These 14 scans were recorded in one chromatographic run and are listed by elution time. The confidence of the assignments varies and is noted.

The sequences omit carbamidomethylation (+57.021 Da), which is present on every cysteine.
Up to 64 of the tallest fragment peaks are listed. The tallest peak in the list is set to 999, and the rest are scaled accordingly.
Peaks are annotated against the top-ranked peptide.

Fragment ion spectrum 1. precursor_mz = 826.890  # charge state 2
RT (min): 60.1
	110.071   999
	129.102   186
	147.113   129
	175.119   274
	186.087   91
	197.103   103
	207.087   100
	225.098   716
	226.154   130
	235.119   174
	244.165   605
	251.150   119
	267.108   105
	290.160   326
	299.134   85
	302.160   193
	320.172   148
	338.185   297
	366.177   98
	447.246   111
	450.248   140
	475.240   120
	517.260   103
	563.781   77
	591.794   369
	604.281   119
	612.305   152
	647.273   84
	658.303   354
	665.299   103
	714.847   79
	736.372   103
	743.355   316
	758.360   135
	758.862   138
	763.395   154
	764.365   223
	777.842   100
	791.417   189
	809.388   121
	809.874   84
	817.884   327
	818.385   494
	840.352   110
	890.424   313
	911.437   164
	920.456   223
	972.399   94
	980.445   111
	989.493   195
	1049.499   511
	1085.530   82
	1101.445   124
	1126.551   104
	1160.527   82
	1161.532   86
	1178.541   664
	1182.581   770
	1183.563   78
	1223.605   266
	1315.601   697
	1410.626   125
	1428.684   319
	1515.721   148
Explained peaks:
- 175.12: y(1)
- 450.25: y(3)
- 791.42: y(6)
- 920.46: y(7)
- 1049.50: y(8)
- 1178.54: y(9)
- 1315.60: y(10)
- 658.30: y(10) 2+
- 1428.68: y(11)
- 714.85: y(11) 2+
- 1515.72: y(12)
- 758.36: y(12) 2+
- 225.10: b(2)
- 338.19: b(3)
- 475.24: b(4)
- 604.28: b(5)
- 1160.53: y(9)-H2O
- 207.09: b(2)-H2O
- 320.17: b(3)-H2O
- 197.10: a(2)
- 447.25: a(4)
- 817.88: parent-H2O 2+
- 818.39: parent-NH3 2+
- 251.15: int(LH)
- 267.11: int(HE)
- 110.07: imm H
- 758.86: y(12) 2+ isotope
- 1161.53: y(9)-H2O isotope
Peptide candidates: {"HSLHEEENNIFQR": "99%"}

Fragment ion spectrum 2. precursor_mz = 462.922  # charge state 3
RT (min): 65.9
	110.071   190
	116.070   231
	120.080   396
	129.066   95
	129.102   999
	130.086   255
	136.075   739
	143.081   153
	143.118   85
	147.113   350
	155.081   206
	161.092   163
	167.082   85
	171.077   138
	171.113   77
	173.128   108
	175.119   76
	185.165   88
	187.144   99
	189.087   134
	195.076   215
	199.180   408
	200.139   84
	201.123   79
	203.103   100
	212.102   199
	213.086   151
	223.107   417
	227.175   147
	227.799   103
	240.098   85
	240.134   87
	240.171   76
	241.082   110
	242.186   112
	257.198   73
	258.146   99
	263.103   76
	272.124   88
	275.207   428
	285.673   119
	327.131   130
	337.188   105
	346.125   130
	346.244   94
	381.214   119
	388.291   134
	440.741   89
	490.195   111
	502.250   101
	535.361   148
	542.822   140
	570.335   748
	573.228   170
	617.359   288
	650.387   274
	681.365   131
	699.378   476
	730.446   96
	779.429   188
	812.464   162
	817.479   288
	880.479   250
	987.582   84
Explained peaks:
- 147.11: y(1)
- 275.21: y(2)
- 346.24: y(3)
- 617.36: y(6)
- 730.45: y(7)
- 817.48: y(8)
- 987.58: y(10)
- 542.82: y(11) 2+
- 189.09: b(2)
- 129.10: y(1)-H2O
- 130.09: y(1)-NH3
- 257.20: y(2)-H2O
- 171.08: b(2)-H2O
- 161.09: a(2)
Peptide candidates: {"STNPGISIGDVAKK": "99%"}
Likely also present: QESYTEDFIKK, 3+, precursor 463.23. Ions: y(3) 388.29, y(4) 535.36, y(5) 650.39, y(6) 779.43, y(7) 880.48

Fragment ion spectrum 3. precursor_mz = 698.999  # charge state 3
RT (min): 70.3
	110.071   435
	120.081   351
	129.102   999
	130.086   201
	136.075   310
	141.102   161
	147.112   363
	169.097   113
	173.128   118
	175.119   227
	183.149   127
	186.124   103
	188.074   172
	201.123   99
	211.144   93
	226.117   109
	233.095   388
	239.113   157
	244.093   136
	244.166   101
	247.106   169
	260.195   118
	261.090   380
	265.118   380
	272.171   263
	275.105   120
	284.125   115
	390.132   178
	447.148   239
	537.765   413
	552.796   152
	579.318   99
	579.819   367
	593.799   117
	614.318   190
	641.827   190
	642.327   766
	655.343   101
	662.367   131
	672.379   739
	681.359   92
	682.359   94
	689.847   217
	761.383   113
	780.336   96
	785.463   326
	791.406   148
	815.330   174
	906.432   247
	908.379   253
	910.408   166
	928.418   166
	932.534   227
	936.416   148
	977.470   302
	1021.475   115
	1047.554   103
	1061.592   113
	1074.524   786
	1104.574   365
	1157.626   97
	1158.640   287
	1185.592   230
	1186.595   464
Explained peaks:
- 147.11: y(1)
- 260.20: y(2)
- 662.37: y(5)
- 791.41: y(6)
- 906.43: y(7)
- 977.47: y(8)
- 1074.52: y(9)
- 537.77: y(9) 2+
- 261.09: b(2)
- 390.13: b(3)
- 908.38: b(7)
- 129.10: y(1)-H2O
- 130.09: y(1)-NH3
- 233.10: a(2)
- 284.13: int(PAD)
- 120.08: imm F
Peptide candidates: {"MEEFKDQLPADECNKLK": "99%"}

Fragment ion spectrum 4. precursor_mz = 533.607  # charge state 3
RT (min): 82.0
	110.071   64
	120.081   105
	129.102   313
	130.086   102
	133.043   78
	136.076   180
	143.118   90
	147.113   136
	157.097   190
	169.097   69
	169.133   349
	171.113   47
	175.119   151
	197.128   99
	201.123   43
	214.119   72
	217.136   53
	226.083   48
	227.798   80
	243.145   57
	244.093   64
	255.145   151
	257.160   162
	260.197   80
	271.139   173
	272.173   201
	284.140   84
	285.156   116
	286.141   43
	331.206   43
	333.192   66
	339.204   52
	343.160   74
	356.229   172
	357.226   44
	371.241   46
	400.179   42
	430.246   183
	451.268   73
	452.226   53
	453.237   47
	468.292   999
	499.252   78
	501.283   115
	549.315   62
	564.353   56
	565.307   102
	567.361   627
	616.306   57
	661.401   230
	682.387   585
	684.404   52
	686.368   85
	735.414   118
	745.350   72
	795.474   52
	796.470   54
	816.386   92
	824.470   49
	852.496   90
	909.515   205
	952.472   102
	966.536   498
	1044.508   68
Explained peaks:
- 147.11: y(1)
- 333.19: y(2)
- 430.25: y(3)
- 501.28: y(4)
- 616.31: y(5)
- 745.35: y(6)
- 816.39: y(7)
- 1044.51: y(9)
- 197.13: b(2)
- 129.10: y(1)-H2O
- 130.09: y(1)-NH3
- 400.18: y(7)-NH3 2+
- 169.13: a(2)
Peptide candidates: {"PVTEKDLAEDAPWK": "99%"}
Likely also present: VGGGIDVPVPR, 2+, precursor 533.31. Ions: b(2) 157.10, y(1) 175.12, b(3) 214.12, b(4) 271.14, y(2) 272.17, y(3) 371.24, y(4) 468.29, b(6) 499.25, y(5) 567.36, y(6) 682.39, y(7) 795.47, y(8) 852.50, y(9) 909.52, y(10) 966.54

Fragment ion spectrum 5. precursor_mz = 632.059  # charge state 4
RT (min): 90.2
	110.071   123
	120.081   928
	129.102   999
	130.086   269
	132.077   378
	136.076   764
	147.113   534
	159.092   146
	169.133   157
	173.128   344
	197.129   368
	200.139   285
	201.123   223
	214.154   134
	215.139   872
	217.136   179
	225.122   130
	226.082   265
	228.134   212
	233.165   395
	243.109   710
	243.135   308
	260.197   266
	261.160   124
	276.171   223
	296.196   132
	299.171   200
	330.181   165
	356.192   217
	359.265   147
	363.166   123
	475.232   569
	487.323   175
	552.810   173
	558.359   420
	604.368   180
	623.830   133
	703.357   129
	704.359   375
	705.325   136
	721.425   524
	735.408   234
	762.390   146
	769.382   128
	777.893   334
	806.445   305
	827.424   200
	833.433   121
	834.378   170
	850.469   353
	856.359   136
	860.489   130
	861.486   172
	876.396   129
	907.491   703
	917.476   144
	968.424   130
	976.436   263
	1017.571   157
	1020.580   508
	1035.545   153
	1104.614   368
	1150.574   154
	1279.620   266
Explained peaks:
- 147.11: y(1)
- 475.23: y(4)
- 856.36: y(7)
- 876.40: y(15) 2+
- 976.44: y(17) 2+
- 261.16: b(2)
- 129.10: y(1)-H2O
- 130.09: y(1)-NH3
- 200.14: y(2)-H2O
- 201.12: y(2)-NH3
- 1150.57: y(10)-H2O
- 1279.62: y(11)-H2O
- 330.18: b(3)-H2O
- 233.17: a(2)
- 110.07: imm H
- 120.08: imm F
Peptide candidates: {"IFSIIAEGEMHEAIKHEDPCAK": "90%"}
Likely also present: ELVFKEDGQEYAQVIK, 3+, precursor 632.66. Ions: b(2) 243.14, y(2) 260.20, y(3) 359.27, y(4) 487.32, y(5) 558.36, y(6) 721.43, y(7) 850.47, y(9) 1035.55

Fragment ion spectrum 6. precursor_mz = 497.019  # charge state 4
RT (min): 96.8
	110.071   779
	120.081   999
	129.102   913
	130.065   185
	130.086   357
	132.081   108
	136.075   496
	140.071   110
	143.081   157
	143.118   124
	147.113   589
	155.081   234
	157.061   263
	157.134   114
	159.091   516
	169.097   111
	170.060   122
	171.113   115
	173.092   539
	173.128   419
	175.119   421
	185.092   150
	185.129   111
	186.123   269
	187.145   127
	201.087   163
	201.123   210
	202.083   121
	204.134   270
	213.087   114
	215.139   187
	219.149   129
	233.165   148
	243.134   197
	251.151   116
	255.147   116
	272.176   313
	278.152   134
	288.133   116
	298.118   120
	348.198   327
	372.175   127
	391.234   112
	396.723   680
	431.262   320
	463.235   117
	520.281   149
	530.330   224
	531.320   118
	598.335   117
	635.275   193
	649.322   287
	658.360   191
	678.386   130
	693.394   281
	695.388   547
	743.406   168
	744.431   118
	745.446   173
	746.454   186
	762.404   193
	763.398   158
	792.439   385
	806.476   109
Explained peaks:
- 147.11: y(1)
- 204.13: y(2)
- 431.26: y(5)
- 530.33: y(6)
- 693.39: y(7)
- 806.48: y(8)
- 658.36: y(12) 2+
- 743.41: y(14) 2+
- 201.09: b(2)
- 129.10: y(1)-H2O
- 130.09: y(1)-NH3
- 186.12: y(2)-H2O
- 173.09: a(2)
- 110.07: imm H
- 136.08: imm Y
- 159.09: imm W
Peptide candidates: {"AEWLAVKDEHLYVGGLGK": "99%"}

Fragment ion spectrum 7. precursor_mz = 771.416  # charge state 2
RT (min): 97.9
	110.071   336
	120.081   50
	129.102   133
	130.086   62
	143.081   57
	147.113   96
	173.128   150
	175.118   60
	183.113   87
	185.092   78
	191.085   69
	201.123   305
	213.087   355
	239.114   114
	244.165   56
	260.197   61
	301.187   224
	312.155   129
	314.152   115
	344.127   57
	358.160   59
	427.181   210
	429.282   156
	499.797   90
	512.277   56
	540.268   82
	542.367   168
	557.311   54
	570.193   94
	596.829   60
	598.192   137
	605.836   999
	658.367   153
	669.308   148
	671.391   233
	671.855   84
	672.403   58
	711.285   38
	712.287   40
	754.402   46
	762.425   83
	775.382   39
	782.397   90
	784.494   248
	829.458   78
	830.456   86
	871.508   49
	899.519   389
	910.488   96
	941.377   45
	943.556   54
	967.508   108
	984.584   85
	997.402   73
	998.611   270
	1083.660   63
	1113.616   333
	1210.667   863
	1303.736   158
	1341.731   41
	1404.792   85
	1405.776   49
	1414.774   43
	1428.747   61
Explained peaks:
- 147.11: y(1)
- 244.17: y(2)
- 301.19: y(3)
- 429.28: y(4)
- 542.37: y(5)
- 784.49: y(7)
- 899.52: y(8)
- 499.80: y(9) 2+
- 1113.62: y(10)
- 557.31: y(10) 2+
- 1210.67: y(11)
- 605.84: y(11) 2+
- 1428.75: y(13)
- 201.12: b(2)
- 129.10: y(1)-H2O
- 130.09: y(1)-NH3
- 596.83: y(11)-H2O 2+
- 183.11: b(2)-H2O
- 314.15: b(3)-H2O
- 173.13: a(2)
- 185.09: int(PD-CO)
- 213.09: int(PD)
- 312.16: int(PDV)
- 344.13: int(MPD)
- 358.16: int(DLE)
- 427.18: int(PDVD)
- 540.27: int(PDVDL)
- 669.31: int(PDVDLE)
Peptide candidates: {"ISMPDVDLELKGPK": "99%"}

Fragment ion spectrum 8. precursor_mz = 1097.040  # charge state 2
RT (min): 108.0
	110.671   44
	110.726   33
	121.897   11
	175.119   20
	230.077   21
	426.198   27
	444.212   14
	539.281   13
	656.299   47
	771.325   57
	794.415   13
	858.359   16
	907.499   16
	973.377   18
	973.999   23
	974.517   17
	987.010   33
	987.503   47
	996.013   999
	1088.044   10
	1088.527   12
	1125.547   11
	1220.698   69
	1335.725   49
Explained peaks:
- 175.12: y(1)
- 794.42: y(7)
- 907.50: y(8)
- 1220.70: y(11)
- 1335.73: y(12)
- 996.01: y(18) 2+
- 858.36: b(8)
- 973.38: b(9)
- 987.01: y(18)-H2O 2+
- 987.50: y(18)-NH3 2+
- 1088.04: parent-H2O 2+
- 1088.53: parent-NH3 2+
- 656.30: int(PGRETD)
Peptide candidates: {"SDPGRETDDTLVLSFVGQTR": "90%"}

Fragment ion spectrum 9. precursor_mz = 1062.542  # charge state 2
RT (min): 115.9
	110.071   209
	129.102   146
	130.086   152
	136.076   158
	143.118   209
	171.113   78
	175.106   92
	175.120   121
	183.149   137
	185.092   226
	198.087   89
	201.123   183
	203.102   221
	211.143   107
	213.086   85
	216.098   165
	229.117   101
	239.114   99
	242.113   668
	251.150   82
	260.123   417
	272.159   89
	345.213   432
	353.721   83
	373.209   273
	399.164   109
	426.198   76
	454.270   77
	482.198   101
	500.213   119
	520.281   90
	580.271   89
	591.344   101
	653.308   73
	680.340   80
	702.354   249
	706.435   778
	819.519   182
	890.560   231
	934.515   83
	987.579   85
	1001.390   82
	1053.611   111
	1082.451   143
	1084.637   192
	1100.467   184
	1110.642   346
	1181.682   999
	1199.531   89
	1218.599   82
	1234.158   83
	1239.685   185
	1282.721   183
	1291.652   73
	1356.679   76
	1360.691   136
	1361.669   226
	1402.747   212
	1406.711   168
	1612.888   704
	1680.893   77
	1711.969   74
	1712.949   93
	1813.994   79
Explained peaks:
- 987.58: y(9)
- 1084.64: y(10)
- 1181.68: y(11)
- 591.34: y(11) 2+
- 1282.72: y(12)
- 1680.89: y(15)
- 229.12: b(2)
- 129.10: y(1)-H2O
- 130.09: y(1)-NH3
- 426.20: b(4)-H2O
- 201.12: a(2)
Peptide candidates: {"EVSQPDWTPPPEVTLSLTK": "90%"}
Likely also present: TTGIVMDSGDGVTHTVPIYEGYALPHAILR, 3+, precursor 1061.88. Ions: y(1) 175.12, b(2) 203.10, b(3) 260.12, b(4) 373.21, y(6) 706.44, y(7) 819.52, y(8) 890.56, y(10) 1110.64, y(11) 1239.69, y(12) 1402.75, y(14) 1612.89, y(15) 1711.97

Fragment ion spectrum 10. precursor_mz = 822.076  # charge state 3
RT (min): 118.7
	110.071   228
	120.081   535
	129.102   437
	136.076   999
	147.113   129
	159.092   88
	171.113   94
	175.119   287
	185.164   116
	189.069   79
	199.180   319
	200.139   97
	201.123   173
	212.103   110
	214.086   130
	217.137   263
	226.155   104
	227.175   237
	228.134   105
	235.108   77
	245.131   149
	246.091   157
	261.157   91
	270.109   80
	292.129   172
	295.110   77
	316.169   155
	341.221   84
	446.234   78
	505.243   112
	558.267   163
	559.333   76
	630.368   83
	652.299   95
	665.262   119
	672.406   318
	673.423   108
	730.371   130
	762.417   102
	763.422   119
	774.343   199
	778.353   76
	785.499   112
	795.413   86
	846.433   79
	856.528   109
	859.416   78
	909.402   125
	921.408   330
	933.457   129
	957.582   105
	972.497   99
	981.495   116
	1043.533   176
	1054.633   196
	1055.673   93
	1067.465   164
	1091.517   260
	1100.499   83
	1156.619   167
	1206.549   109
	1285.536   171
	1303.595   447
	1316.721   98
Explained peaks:
- 175.12: y(1)
- 672.41: y(6)
- 785.50: y(7)
- 856.53: y(8)
- 957.58: y(9)
- 1054.63: y(10)
- 1316.72: y(12)
- 292.13: b(3)
- 341.22: int(AIGV)
- 120.08: imm F
- 136.08: imm Y
Peptide candidates: {"AGYAGEDCPKVDFPTAIGVVLER": "90%"}

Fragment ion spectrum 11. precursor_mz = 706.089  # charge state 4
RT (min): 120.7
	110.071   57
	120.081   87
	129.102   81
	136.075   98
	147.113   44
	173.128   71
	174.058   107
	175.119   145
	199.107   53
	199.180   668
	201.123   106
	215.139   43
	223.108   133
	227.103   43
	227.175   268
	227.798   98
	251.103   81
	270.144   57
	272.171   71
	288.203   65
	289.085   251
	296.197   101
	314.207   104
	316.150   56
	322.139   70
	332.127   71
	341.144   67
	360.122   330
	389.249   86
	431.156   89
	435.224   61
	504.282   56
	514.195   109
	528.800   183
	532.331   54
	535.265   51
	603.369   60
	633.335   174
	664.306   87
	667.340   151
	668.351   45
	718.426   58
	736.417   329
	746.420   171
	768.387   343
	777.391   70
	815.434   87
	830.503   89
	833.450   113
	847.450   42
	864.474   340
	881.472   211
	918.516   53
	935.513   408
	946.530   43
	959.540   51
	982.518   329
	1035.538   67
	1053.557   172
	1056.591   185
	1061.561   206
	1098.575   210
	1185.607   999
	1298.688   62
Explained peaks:
- 175.12: y(1)
- 535.27: y(4)
- 664.31: y(5)
- 777.39: y(6)
- 270.14: b(3)-H2O
Peptide candidates: {"SSILLDVKPWDDETDMAQLETCVR": "60%"}
Likely also present: AREYLISLDPENLTLLEK, 3+, precursor 706.39. Ions: y(1) 147.11, y(5) 603.37, b(5) 633.34, b(6) 746.42, y(7) 830.50, b(7) 833.45, b(8) 946.53, y(8) 959.54, y(9) 1056.59, b(9) 1061.56

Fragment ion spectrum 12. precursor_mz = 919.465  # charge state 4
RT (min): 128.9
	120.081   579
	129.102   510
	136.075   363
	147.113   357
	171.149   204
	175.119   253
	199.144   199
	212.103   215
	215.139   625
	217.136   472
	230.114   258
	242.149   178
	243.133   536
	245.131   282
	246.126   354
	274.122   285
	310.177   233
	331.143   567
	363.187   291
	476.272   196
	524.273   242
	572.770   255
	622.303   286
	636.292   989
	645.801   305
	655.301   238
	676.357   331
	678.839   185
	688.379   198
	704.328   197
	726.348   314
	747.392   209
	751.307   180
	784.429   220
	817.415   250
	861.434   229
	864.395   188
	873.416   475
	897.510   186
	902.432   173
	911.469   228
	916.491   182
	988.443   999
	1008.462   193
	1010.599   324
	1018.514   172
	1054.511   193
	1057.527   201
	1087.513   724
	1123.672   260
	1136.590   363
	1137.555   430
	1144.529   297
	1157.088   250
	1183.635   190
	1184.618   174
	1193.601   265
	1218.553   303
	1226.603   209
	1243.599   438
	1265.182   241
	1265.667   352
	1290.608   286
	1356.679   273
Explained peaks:
- 147.11: y(1)
- 363.19: y(3)
- 476.27: y(4)
- 676.36: y(6)
- 747.39: y(7)
- 861.43: y(8)
- 1008.46: y(9)
- 1290.61: y(12)
- 645.80: y(12) 2+
- 245.13: b(2)
- 1144.53: b(10)
- 572.77: b(10) 2+
- 1243.60: b(11)
- 622.30: b(11) 2+
- 1356.68: b(12)
- 678.84: b(12) 2+
- 1136.59: b(20) 2+
- 129.10: y(1)-H2O
- 1226.60: y(12)-CH4SO
- 1184.62: b(21)-NH3 2+
- 217.14: a(2)
- 120.08: imm F
Peptide candidates: {"MLAEDELRDAVLLVFANKQDLPNAM[Oxidation]NAAEITDK": "90%"}

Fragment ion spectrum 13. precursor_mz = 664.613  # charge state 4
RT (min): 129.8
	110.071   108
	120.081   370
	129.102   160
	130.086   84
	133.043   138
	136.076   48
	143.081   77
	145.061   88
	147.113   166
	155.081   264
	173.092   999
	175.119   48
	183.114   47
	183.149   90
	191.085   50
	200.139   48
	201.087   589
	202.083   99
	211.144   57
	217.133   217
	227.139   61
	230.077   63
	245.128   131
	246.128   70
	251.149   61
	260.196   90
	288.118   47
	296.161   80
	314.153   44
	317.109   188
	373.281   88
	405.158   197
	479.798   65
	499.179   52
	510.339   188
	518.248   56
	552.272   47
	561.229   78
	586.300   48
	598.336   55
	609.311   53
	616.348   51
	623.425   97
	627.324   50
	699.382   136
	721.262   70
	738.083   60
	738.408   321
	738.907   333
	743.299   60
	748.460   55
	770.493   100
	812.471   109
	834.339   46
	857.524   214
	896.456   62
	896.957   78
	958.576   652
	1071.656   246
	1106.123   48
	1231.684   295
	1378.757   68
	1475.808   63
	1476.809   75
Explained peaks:
- 147.11: y(1)
- 748.46: y(6)
- 479.80: y(8) 2+
- 1106.12: y(19) 2+
- 227.14: b(2)
- 129.10: y(1)-H2O
- 130.09: y(1)-NH3
- 296.16: b(3)-H2O
- 120.08: imm F
Peptide candidates: {"[Acetyl]-ALSMPLNGLKEEDKEPLIELFVK": "60%"}
Likely also present: AESGGDPFCITSFLHLLK, 3+, precursor 664.67. Ions: b(2) 201.09, y(2) 260.20, b(3) 288.12, y(3) 373.28, y(4) 510.34, y(5) 623.43, y(6) 770.49, y(7) 857.52, y(8) 958.58, y(9) 1071.66, y(10) 1231.68, y(11) 1378.76, y(12) 1475.81

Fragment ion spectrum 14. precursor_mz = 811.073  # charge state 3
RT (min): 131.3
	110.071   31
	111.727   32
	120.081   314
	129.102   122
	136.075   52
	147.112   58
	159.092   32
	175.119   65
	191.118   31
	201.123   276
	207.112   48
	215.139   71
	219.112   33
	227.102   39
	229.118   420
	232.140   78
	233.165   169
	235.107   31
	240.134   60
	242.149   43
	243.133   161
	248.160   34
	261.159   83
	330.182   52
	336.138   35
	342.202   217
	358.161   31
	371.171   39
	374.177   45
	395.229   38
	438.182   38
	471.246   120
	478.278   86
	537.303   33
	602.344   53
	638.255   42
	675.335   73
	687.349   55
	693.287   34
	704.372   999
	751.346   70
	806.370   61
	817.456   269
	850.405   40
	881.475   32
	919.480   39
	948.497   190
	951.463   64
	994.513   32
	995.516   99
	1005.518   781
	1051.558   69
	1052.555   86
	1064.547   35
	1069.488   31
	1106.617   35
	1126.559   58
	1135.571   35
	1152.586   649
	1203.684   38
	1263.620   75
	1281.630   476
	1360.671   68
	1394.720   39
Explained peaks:
- 147.11: y(1)
- 438.18: y(3)
- 638.26: y(5)
- 751.35: y(6)
- 850.41: y(7)
- 951.46: y(8)
- 1064.55: y(9)
- 1135.57: y(10)
- 1263.62: y(11)
- 242.15: b(2)
- 1069.49: b(9)
- 129.10: y(1)-H2O
- 159.09: imm W
Peptide candidates: {"IQSPQEWEAVQALTVLEACMK": "90%"}
Likely also present: DLIEFGMIPEFVGR, 2+, precursor 811.92. Ions: y(1) 175.12, b(2) 229.12, y(2) 232.14, b(3) 342.20, b(4) 471.25, y(4) 478.28, b(6) 675.34, y(6) 704.37, b(7) 806.37, y(7) 817.46, y(8) 948.50, y(9) 1005.52, y(10) 1152.59, y(11) 1281.63

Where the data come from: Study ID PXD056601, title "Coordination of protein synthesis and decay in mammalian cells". Organism(s): Mus musculus. enzyme=trypsin. Instrument: Orbitrap Exploris 480, HCD.